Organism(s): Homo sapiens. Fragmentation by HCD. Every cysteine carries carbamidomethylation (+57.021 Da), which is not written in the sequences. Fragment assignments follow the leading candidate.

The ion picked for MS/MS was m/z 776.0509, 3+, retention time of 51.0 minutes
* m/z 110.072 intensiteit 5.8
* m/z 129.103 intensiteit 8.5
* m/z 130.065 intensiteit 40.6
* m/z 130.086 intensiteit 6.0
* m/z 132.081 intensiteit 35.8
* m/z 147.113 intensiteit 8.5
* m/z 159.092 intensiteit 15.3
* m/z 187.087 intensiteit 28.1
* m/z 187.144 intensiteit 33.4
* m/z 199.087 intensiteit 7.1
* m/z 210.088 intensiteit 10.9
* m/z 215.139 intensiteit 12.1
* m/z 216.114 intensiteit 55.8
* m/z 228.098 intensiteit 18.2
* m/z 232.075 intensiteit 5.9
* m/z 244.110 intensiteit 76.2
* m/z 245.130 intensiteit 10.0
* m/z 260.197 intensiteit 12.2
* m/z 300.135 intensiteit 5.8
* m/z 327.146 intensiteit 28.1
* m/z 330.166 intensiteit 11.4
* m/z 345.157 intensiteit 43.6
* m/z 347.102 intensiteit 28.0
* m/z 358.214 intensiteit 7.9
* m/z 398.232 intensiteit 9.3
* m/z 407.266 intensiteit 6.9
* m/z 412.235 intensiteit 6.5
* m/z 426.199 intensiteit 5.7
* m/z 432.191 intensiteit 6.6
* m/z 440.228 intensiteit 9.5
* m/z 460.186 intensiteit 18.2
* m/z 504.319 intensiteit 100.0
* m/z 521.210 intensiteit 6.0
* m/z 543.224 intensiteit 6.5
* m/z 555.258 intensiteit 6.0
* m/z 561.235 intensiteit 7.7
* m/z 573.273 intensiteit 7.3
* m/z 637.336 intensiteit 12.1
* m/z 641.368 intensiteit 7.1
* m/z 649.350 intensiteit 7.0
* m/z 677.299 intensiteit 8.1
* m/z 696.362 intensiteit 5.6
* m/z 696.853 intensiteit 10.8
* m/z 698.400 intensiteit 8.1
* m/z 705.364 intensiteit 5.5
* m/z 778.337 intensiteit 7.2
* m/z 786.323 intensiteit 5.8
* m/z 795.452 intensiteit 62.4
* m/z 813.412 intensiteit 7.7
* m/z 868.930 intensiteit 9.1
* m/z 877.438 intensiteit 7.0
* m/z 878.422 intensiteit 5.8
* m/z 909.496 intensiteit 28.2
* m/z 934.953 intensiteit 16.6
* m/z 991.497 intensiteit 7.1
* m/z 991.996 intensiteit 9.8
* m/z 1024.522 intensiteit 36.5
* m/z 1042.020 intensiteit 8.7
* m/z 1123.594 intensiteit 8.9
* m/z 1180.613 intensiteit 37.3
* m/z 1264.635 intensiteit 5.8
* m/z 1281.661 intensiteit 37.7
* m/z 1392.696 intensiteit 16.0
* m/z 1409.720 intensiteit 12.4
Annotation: y1 +K 147.11, y2 +I 260.20, y3 +F 407.27, y4 +P 504.32, y6 +GH 698.40, y7 +P 795.45, y7^2 398.23, y8 +N 909.50, y9 +D 1024.52, y10 +V 1123.59, y11 +G 1180.61, y12 +T 1281.66, y13 +Q 1409.72, y13^2 705.36, y1-H2O 129.10, y1-NH3 130.09, y12-NH3 1264.64, y13-NH3 1392.70, y13-H2O^2 696.36, y13-NH3^2 696.85, b6-H2O 786.32, int. TL-CO 187.14, int. TL 215.14, int. PF 245.13, int. TLD 330.17, int. PFI 358.21, int. VDNP 426.20, int. PGHPFI 649.35, H immonium 110.07, W immonium 159.09
Interpretation: WTLDQCIQTGVDNPGHPFIK (prob. 0.99)
Elemental formula: C104H156N28O31S; Intensity explained: 49%; Cleavages seen: 12 of 19; Precursor neutral mass: 2325.131 Da